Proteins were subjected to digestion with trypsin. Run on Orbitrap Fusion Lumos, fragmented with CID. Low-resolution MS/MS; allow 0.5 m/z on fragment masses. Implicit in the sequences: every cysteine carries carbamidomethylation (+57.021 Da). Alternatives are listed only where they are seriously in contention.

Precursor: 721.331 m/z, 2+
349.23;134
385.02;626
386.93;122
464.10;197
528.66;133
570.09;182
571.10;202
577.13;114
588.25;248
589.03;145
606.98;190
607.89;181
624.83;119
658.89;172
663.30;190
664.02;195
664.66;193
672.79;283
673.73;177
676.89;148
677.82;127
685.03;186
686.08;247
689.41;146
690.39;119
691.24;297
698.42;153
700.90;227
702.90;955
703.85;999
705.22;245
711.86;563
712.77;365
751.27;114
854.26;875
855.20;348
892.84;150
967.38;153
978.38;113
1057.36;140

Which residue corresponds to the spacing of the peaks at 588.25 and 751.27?
The step is 163.02; tyrosine (Y) has residue mass 163.06 and matches it.

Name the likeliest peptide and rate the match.
ASDSNIYNLDSSR [99%]

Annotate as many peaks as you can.
| m/z | ion |
|---|---|
| 349.23 | y(3) |
| 464.10 | y(4) |
| 577.13 | y(5) |
| 691.24 | y(6) |
| 854.26 | y(7) |
| 967.38 | y(8) |
| 588.25 | b(6) |
| 751.27 | b(7) |
| 978.38 | b(9) |
| 570.09 | b(6)-H2O |
| 571.10 | b(6)-NH3 |
| 711.86 | prec-H2O++ |
| 855.20 | y(7) iso1 |

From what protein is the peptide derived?
Uncharacterized protein (PIBRA_LOCUS9432, A0A9P0TKD3, Pieris brassicae), residues 415 to 427 (other genes whose proteins hold it: 1).